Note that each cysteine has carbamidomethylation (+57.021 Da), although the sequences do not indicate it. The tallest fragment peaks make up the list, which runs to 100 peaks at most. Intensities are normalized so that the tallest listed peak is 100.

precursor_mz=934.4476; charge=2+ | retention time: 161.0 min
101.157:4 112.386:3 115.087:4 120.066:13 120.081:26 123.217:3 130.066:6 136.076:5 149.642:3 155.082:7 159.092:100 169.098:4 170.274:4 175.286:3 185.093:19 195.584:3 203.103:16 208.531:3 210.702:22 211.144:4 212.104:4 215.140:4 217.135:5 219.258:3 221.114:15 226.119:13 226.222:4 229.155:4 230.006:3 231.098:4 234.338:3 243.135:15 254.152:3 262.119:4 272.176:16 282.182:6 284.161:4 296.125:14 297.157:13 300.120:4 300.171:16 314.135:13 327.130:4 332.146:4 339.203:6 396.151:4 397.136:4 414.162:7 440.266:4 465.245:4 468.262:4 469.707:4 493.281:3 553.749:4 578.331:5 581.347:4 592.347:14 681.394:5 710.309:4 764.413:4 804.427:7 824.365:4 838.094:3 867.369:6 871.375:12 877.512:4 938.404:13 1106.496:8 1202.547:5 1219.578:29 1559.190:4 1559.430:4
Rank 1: NPSDPMPQAPALWIETT (99%)
Modified residues: none; Calculated monoisotopic mass: 1866.8822 Da; Mass error: -0.8 ppm; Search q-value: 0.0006; Observed mass: 1866.881 Da; Specificity: one end was not made by the enzyme; Residues whose order the peaks leave open: N1-P2, S3-D4, P5-Q8, P10-A11, W13-E15
Peak labels: 120.066 (y(1)), 221.114 (y(2)), 212.104 (b(2)), 414.162 (b(4)), 867.369 (b(8)), 938.404 (b(9)), 1106.496 (b(11)), 1219.578 (b(12)), 203.103 (y(2)-H2O), 332.146 (y(3)-H2O), 396.151 (b(4)-H2O), 397.136 (b(4)-NH3), 1202.547 (b(12)-NH3), 282.182 (internal PAL), 297.157 (internal PQA), 300.120 (internal PSD), 465.245 (internal PQAPA), 468.262 (internal PALW), 578.331 (internal PQAPAL), 581.347 (internal PALWI), 159.092 (Imm-W)

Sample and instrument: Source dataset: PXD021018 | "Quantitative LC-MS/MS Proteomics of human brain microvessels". In terms of species, the sample is from Homo sapiens. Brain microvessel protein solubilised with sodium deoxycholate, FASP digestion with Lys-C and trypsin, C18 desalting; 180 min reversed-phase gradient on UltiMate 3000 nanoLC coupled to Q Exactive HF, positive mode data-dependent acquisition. Experimental condition: material: brain microvessels; extract: tryptic peptides (FASP). Digestion protease: trypsin. The instrument in this experiment was Q Exactive HF; ions were fragmented by HCD.